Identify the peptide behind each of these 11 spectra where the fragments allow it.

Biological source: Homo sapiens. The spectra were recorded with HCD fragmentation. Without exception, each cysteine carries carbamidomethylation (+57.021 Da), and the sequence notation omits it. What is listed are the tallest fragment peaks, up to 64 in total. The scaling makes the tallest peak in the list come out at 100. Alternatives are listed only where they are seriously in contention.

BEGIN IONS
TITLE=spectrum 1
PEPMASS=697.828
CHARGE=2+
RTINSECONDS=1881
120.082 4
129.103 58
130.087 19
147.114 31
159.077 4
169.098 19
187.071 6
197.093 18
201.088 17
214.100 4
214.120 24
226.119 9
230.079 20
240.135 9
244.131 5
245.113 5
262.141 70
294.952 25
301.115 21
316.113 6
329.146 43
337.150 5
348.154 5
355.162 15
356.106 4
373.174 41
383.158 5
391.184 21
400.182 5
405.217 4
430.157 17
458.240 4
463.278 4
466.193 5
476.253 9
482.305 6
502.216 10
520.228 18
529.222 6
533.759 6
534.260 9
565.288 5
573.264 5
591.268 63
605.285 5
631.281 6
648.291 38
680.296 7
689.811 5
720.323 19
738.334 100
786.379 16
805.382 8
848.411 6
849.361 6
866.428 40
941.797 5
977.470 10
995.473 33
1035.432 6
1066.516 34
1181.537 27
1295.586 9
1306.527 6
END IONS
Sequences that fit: {"VNDAEKFAEEDK": "99%"}
Modifications: none; Molecular formula: C59H91N15O24; Species: Homo sapiens
Identified fragments: 120.082 (F immonium); 129.103 (y1-H2O); 130.087 (y1-NH3); 147.114 (y1); 159.077 (DA-CO internal); 187.071 (DA internal); 197.093 (b2-NH3); 201.088 (AE internal); 214.120 (b2); 230.079 (ND internal); 244.131 (y2-H2O); 245.113 (y2-NH3); 262.141 (y2); 301.115 (NDA internal); 316.113 (DAE internal); 329.146 (b3); 348.154 (FAE internal); 373.174 (y3-H2O); 383.158 (b4-NH3); 391.184 (y3); 400.182 (b4); 405.217 (EKF internal); 430.157 (NDAE internal); 476.253 (AEKF internal); 502.216 (y4-H2O); 520.228 (y4); 529.222 (b5); 533.759 (y9^2); 591.268 (y5); 648.291 (y11^2); 720.323 (y6-H2O); 738.334 (y6); 786.379 (b7-H2O); 848.411 (y7-H2O); 866.428 (y7); 977.470 (y8-H2O); 995.473 (y8); 1066.516 (y9); 1181.537 (y10); 1295.586 (y11)

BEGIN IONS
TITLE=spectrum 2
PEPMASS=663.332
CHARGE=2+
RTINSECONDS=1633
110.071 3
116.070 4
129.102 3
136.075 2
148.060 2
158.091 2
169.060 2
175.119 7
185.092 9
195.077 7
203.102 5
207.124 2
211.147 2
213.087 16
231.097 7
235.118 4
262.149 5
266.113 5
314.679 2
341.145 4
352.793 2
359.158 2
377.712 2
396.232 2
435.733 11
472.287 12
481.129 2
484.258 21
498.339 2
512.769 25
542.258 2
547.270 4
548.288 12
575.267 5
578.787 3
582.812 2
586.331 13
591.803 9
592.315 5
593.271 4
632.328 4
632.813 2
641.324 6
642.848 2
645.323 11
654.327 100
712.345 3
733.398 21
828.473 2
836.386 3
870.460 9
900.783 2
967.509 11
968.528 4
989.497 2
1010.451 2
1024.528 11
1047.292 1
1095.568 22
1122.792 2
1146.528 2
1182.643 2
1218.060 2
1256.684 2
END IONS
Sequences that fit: {"(ac)-TSAGPHFNPLSR": "99%"}
Modifications: acetylation on the N-terminus; Molecular formula: C58H88N18O18; Species: Homo sapiens
Identified fragments: 110.071 (H immonium); 116.070 (a1); 158.091 (y1-NH3); 175.119 (y1); 203.102 (a2); 207.124 (PH-CO internal); 213.087 (b2-H2O); 231.097 (b2); 235.118 (PH internal); 262.149 (y2); 341.145 (b4-H2O); 359.158 (b4); 435.733 (y7^2); 472.287 (y4); 484.258 (y8^2); 512.769 (y9^2); 548.288 (y10^2); 586.331 (y5); 591.803 (y11^2); 593.271 (b6); 654.327 (parent-H2O^2); 733.398 (y6); 870.460 (y7); 967.509 (y8); 1024.528 (y9); 1095.568 (y10)

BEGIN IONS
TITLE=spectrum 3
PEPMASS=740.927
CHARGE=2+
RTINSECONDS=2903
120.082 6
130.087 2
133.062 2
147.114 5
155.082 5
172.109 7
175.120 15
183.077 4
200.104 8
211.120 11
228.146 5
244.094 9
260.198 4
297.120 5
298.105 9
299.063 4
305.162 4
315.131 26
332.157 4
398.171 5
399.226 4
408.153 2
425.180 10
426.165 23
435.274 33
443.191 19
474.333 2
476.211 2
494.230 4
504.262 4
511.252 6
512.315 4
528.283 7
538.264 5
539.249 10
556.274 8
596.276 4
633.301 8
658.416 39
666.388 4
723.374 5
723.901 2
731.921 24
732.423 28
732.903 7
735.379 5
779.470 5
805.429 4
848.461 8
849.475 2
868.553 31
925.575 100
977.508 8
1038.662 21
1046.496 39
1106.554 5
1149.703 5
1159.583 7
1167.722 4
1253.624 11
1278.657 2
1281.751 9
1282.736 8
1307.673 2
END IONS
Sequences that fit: {"QADQIGPLPSTLIK": "99%"}
Modifications: none; Molecular formula: C66H113N17O21; Species: Homo sapiens
Identified fragments: 130.087 (y1-NH3); 147.114 (y1); 155.082 (GP internal); 172.109 (a2); 183.077 (b2-NH3); 200.104 (b2); 244.094 (DQ internal); 260.198 (y2); 297.120 (b3-H2O); 298.105 (b3-NH3); 315.131 (b3); 399.226 (LPST internal); 425.180 (b4-H2O); 426.165 (b4-NH3); 443.191 (b4); 474.333 (y4); 528.283 (a5); 538.264 (b5-H2O); 539.249 (b5-NH3); 556.274 (b5); 596.276 (b6-NH3); 658.416 (y6); 731.921 (parent-H2O^2); 732.423 (parent-H2O^2+i); 805.429 (b8-H2O); 868.553 (y8); 925.575 (y9); 1038.662 (y10); 1149.703 (y11-NH3); 1281.751 (y12)

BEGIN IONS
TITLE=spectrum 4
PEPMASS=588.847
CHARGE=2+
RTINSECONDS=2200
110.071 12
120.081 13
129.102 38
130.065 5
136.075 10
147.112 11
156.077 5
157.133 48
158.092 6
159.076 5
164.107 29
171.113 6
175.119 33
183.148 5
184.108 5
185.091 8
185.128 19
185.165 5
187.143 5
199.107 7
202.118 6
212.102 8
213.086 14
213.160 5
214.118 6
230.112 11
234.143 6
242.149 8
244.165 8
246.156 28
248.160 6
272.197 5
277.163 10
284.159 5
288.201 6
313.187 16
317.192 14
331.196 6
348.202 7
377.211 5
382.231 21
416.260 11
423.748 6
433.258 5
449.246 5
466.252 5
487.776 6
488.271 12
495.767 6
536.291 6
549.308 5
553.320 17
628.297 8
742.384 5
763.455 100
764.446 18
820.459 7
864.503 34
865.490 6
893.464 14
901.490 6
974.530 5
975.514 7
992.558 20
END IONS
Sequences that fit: {"ALQTPLHVAAR": "99%"}
Modifications: none; Molecular formula: C52H89N17O14
Identified fragments: 110.071 (H immonium); 157.133 (a2); 158.092 (y1-NH3); 171.113 (VA internal); 175.119 (y1); 185.128 (b2); 199.107 (TP internal); 202.118 (QT-CO internal); 212.102 (QT-H2O internal); 230.112 (QT internal); 242.149 (LQ internal); 246.156 (y2); 277.163 (y5^2); 313.187 (b3); 317.192 (y3); 348.202 (PLH internal); 382.231 (y7^2); 416.260 (y4); 423.748 (y8-H2O^2); 449.246 (TPLH internal); 487.776 (y9-H2O^2); 488.271 (y9-NH3^2); 536.291 (y5-NH3); 553.320 (y5); 763.455 (y7); 864.503 (y8); 992.558 (y9)

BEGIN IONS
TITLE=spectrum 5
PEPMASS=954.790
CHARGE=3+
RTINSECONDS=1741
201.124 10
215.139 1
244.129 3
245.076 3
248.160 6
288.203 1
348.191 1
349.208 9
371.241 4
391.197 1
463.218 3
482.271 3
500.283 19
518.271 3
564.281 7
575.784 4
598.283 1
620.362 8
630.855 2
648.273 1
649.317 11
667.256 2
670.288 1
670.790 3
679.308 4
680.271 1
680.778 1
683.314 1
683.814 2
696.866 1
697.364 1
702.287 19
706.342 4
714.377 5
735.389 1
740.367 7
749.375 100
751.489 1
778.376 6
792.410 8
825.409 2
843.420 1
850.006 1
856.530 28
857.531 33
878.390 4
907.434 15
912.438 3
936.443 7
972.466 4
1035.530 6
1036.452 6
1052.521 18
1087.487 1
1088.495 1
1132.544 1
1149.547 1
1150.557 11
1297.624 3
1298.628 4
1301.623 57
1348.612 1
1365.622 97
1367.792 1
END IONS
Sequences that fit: {"(carb)-EEQIAEFKEAFSLFDKDGDGTITTK": "90%"}
Modifications: carbamylation on the N-terminus; Molecular formula: C126H192N30O46
Identified fragments: 201.124 (SL internal); 215.139 (TI internal); 244.129 (DK internal); 248.160 (y2); 348.191 (FSL internal); 349.208 (y3); 391.197 (FDK internal); 463.218 (SLFD internal); 518.271 (y10^2); 575.784 (y11^2); 620.362 (y6); 649.317 (y12^2); 683.314 (b11^2); 683.814 (b11^2+i); 735.389 (y7); 740.367 (y14-H2O^2); 749.375 (y14^2); 792.410 (y8); 907.434 (y9); 1035.530 (y10); 1132.544 (y11-H2O); 1150.557 (y11); 1297.624 (y12); 1298.628 (y12+i); 1348.612 (b11-NH3); 1365.622 (b11)

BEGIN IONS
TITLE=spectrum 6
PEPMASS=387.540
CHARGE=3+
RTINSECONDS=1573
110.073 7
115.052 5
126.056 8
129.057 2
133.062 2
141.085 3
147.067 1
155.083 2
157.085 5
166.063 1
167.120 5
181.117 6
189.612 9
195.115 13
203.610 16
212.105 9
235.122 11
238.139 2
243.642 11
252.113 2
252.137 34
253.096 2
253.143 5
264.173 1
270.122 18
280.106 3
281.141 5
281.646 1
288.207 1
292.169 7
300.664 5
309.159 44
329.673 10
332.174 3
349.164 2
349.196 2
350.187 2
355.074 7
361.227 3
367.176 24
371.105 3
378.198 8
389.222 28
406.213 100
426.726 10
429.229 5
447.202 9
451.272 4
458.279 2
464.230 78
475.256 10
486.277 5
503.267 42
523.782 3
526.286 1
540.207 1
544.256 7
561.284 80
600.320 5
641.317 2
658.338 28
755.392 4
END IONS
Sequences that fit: {"(carb)-APPPPPPPPPGP": "90%"}
Modifications: carbamylation on the N-terminus; Molecular formula: C56H81N13O14
Identified fragments: 115.052 (b1); 155.083 (y2-H2O); 212.105 (b2); 252.137 (y3-H2O); 292.169 (PPP internal); 309.159 (b3); 389.222 (PPPP internal); 406.213 (b4); 486.277 (PPPPP internal); 503.267 (b5); 600.320 (b6)

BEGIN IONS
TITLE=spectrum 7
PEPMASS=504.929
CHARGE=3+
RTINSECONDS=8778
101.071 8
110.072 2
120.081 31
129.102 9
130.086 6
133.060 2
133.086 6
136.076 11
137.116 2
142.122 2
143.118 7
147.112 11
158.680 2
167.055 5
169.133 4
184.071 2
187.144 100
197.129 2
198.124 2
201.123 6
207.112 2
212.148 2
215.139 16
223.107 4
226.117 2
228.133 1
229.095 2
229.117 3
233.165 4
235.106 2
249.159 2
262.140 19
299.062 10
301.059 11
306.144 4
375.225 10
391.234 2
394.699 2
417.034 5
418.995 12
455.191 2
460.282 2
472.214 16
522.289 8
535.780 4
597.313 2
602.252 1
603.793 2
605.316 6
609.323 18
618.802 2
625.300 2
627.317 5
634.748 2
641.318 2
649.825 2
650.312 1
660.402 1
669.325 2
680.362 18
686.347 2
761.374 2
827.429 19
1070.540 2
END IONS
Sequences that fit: {"KSLN(deam)NQFASFIDK": "55%", "KSLNN(deam)QFASFIDK": "20%", "KSLNNQ(deam)FASFIDK": "20%"}
The fragments leave the site open.
Species: Homo sapiens
Identified fragments (best match): 101.071 (Q immonium); 120.081 (F immonium); 129.102 (y1-H2O); 130.086 (y1-NH3); 147.112 (y1); 198.124 (b2-H2O); 262.140 (y2); 306.144 (FAS internal); 375.225 (y3); 522.289 (y4); 609.323 (y5); 669.325 (b6-NH3); 680.362 (y6); 686.347 (b6); 827.429 (y7)

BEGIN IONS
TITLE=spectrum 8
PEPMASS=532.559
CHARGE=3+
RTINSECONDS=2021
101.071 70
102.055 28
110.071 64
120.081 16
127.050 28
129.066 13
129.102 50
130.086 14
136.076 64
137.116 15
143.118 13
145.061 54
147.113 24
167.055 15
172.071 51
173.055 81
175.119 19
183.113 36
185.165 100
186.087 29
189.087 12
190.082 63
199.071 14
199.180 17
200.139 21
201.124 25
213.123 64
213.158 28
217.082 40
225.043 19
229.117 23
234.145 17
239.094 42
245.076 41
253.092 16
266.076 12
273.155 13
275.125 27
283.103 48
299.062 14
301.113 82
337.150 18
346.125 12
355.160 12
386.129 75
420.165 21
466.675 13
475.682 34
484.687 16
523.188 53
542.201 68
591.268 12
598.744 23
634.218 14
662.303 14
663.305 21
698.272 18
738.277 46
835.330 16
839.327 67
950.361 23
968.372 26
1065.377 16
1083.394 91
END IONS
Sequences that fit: {"DGQVIN(deam)ETSQHHDD": "99%"}
Modifications: deamidation on N6; Molecular formula: C63H94N20O29; Species: Homo sapiens
Identified fragments: 101.071 (Q immonium); 102.055 (E immonium); 110.071 (H immonium); 145.061 (a2); 173.055 (b2); 185.165 (VI-CO internal); 186.087 (GQ internal); 189.087 (TS internal); 201.124 (IN(deam)-CO internal); 213.158 (VI internal); 217.082 (N(deam)E-CO internal); 229.117 (IN(deam) internal); 245.076 (N(deam)E internal); 253.092 (y4-H2O^2); 275.125 (HH internal); 283.103 (b3-H2O); 301.113 (b3); 346.125 (N(deam)ET internal); 386.129 (y3); 420.165 (y7^2); 475.682 (y8-H2O^2); 484.687 (y8^2); 523.188 (y4); 542.201 (y9^2); 598.744 (y10^2); 634.218 (y5-NH3); 738.277 (y6); 839.327 (y7); 950.361 (y8-H2O); 968.372 (y8); 1065.377 (y9-H2O); 1083.394 (y9)

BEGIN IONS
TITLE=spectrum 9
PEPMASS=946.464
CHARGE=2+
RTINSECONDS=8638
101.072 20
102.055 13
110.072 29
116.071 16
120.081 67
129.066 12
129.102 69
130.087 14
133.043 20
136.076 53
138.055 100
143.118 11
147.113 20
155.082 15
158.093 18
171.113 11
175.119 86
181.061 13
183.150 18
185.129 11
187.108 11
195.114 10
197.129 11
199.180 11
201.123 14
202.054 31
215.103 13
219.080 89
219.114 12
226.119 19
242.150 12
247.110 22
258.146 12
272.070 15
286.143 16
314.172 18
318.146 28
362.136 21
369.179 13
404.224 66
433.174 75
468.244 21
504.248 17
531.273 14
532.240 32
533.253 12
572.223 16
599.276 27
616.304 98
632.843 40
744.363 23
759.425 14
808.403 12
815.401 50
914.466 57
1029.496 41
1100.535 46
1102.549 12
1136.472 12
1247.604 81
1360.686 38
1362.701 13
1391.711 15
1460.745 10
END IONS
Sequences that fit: {"AM(ox)VDVIFADVAQPDQTR": "99%"}
Modifications: oxidation on M2; Molecular formula: C81H130N22O28S; Species: Homo sapiens
Identified fragments: 101.072 (Q immonium); 120.081 (F immonium); 143.118 (VA-CO internal); 155.082 (b2-CH4SO); 158.093 (y1-NH3); 171.113 (VA internal); 175.119 (y1); 187.108 (VD-CO internal); 215.103 (VD internal); 219.080 (b2); 219.114 (FA internal); 226.119 (QP internal); 247.110 (M(ox)V internal); 314.172 (VDV internal); 318.146 (b3); 362.136 (M(ox)VD internal); 369.179 (b4-CH4SO); 404.224 (y3); 433.174 (b4); 468.244 (b5-CH4SO); 504.248 (a5); 532.240 (b5); 599.276 (y5-NH3); 616.304 (y5); 744.363 (y6); 815.401 (y7); 914.466 (y8); 1029.496 (y9); 1100.535 (y10); 1247.604 (y11); 1360.686 (y12)

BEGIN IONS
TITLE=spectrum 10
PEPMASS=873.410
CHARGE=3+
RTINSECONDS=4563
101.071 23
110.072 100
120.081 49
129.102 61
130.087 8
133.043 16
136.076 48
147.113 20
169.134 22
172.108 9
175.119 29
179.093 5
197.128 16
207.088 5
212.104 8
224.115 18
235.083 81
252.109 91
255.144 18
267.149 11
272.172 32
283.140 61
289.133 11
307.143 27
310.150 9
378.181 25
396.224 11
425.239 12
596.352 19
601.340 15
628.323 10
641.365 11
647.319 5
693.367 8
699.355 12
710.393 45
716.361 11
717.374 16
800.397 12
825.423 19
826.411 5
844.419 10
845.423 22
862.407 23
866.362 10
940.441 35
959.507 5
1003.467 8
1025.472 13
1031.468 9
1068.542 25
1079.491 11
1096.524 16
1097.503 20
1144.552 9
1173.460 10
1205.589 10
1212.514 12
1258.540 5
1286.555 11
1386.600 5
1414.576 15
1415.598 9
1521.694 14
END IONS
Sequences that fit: {"NHPGQISAGYAPVLDCHTAHIACK picked at isotope +1": "90%"}
Modifications: only the fixed ones; Molecular formula: C112H173N35O34S2; Species: Homo sapiens
Identified fragments: 101.071 (Q immonium); 110.072 (H immonium); 129.102 (y1-H2O); 130.087 (y1-NH3); 133.043 (C(cam) immonium); 136.076 (Y immonium); 147.113 (y1); 169.134 (PV-CO internal); 197.128 (PV internal); 224.115 (a2); 235.083 (b2-NH3); 252.109 (b2); 283.140 (PGQ internal); 289.133 (y2-H2O); 307.143 (y2); 310.150 (HTA internal); 378.181 (y3); 396.224 (PGQI internal); 425.239 (PVLD internal); 628.323 (y5); 647.319 (b6); 699.355 (y6); 716.361 (b7-H2O); 800.397 (y7); 844.419 (b9-H2O); 845.423 (b9-H2O+i); 862.407 (b9); 1025.472 (b10); 1079.491 (b11-NH3); 1096.524 (b11); 1097.503 (y9); 1212.514 (y10)

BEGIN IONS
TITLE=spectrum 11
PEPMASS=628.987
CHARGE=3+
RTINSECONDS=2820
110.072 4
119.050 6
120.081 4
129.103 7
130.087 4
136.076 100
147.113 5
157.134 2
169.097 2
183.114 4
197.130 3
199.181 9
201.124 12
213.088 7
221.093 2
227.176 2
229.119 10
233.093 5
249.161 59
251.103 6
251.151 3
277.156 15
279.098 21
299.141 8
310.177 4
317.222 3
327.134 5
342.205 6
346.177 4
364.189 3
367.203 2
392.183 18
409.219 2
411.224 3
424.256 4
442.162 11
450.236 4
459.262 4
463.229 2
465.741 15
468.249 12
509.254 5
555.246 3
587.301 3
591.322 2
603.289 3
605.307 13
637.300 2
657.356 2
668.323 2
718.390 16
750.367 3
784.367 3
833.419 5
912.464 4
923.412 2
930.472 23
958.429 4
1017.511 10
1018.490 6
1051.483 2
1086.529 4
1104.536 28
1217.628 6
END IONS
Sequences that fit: {"LYYDLISSPDIHGTYK": "99%"}
Modifications: none; Molecular formula: C88H129N19O27; Species: Homo sapiens
Identified fragments: 110.072 (H immonium); 129.103 (y1-H2O); 130.087 (y1-NH3); 136.076 (Y immonium); 147.113 (y1); 183.114 (IS-H2O internal); 199.181 (LI-CO internal); 201.124 (IS internal); 213.088 (PD internal); 227.176 (LI internal); 229.119 (DL internal); 249.161 (a2); 251.103 (YD-CO internal); 251.151 (IH internal); 277.156 (b2); 279.098 (YD internal); 299.141 (YY-CO internal); 310.177 (y2); 327.134 (YY internal); 342.205 (DLI internal); 392.183 (YDL internal); 409.219 (IHGT internal); 411.224 (y3); 442.162 (YYD internal); 450.236 (y4-H2O); 463.229 (PDIH internal); 465.741 (y8^2); 468.249 (y4); 509.254 (y9^2); 555.246 (b4); 587.301 (y5-H2O); 605.307 (y5); 668.323 (b5); 718.390 (y6); 833.419 (y7); 912.464 (y8-H2O); 930.472 (y8); 1017.511 (y9); 1086.529 (y10-H2O); 1104.536 (y10); 1217.628 (y11)